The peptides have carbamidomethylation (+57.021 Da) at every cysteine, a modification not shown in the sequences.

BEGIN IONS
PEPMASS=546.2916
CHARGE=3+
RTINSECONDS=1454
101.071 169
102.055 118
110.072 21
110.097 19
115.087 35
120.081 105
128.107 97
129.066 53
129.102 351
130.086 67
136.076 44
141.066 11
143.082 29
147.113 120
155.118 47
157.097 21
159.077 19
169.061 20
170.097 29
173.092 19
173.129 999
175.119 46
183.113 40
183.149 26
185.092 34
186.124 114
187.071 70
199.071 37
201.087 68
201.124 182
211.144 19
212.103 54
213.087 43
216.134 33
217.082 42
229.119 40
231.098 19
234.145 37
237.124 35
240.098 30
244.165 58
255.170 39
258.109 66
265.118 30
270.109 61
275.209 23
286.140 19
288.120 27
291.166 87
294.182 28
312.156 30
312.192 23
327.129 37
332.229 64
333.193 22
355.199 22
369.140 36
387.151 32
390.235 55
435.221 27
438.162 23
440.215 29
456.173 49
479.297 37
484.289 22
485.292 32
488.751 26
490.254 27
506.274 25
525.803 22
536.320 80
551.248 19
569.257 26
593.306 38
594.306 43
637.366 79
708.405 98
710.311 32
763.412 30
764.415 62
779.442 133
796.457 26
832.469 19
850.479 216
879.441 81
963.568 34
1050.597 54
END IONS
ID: TVEGAESIAAATGFGKK [very strong, 99%]
Formula: C71H117N19O25
Theoretical neutral mass: 1635.8468 Da
Explained intensity: 71%
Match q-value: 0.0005
Protein: Gamma-synuclein (SNCA, A0A3Q2HXE8)
Location: 81-97
Organism: Equus caballus
Peak labels: {"101.071": "int GA-CO", "102.055": "imm E", "115.087": "int AA-CO", "120.081": "imm F", "129.066": "int GA", "129.102": "y1-H2O+", "130.086": "y1-NH3+", "141.066": "int TG-H2O", "143.082": "int AA", "147.113": "y1+", "159.077": "int TG", "169.061": "int EG-H2O", "173.092": "int AT", "173.129": "a2+", "183.113": "b2-H2O+", "186.124": "int GK", "187.071": "int EG", "199.071": "int ES-H2O", "201.087": "int AE", "201.124": "b2+", "217.082": "int ES", "229.119": "int VE", "240.098": "int EGA-H2O", "258.109": "int EGA", "270.109": "int AES-H2O", "275.209": "y2+", "286.140": "int VEG", "288.120": "int AES", "312.156": "b3-H2O+", "332.229": "y3+", "333.193": "int FGK", "387.151": "int EGAE", "440.215": "b5-H2O+", "479.297": "y4+", "525.803": "y11++", "536.320": "y5+", "569.257": "b6-H2O+", "637.366": "y6+", "708.405": "y7+", "779.442": "y8+", "832.469": "y9-H2O+", "850.479": "y9+", "963.568": "y10+", "1050.597": "y11+"}

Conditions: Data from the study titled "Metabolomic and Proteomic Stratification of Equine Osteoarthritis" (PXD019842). Organism: Equus caballus. Sample conditions: material: synovial fluid; extract: ProteoMiner depleted. enzyme=trypsin. Data acquired on Q Exactive.